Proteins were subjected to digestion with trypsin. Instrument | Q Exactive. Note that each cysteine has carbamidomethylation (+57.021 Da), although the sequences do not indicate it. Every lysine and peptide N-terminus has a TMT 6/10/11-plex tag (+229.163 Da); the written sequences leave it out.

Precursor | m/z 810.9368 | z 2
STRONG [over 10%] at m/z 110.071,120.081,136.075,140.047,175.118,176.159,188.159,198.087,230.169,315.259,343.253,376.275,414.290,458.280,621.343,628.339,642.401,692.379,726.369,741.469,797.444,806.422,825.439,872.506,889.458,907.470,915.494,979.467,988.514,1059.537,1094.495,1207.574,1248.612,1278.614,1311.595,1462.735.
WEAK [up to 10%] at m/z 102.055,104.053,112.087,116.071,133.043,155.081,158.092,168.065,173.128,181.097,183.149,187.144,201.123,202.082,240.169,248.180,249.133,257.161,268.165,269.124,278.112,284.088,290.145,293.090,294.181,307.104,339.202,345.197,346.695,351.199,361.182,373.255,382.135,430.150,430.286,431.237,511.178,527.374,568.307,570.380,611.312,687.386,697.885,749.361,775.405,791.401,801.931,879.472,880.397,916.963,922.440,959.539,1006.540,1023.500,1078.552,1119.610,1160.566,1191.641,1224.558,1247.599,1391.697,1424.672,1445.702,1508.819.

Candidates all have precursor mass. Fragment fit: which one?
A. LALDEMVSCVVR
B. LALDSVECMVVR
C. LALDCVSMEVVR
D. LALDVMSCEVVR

It's D: LALDVMSCEVVR. Matched b and y ions per candidate: 11 for A, 11 for B, 12 for C and 16 for D.

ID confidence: almost certain, 99%
Peak assignments: 175.118 [y1]; 373.255 [y3]; 749.361 [y6]; 880.397 [y7]; 979.467 [y8]; 1094.495 [y9]; 1207.574 [y10]; 1278.614 [y11]; 343.253 [b1]; 414.290 [b2]; 527.374 [b3]; 642.401 [b4]; 741.469 [b5]; 872.506 [b6]; 959.539 [b7]; 1248.612 [b9]; 158.092 [y1-NH3]; 257.161 [y2-NH3]; 315.259 [a1]; 801.931 [prec-H2O++]; 102.055 [imm. E]; 104.053 [imm. M]; 112.087 [imm. R-NH3]; 133.043 [imm. C(cam)]; 230.169 [intact tag]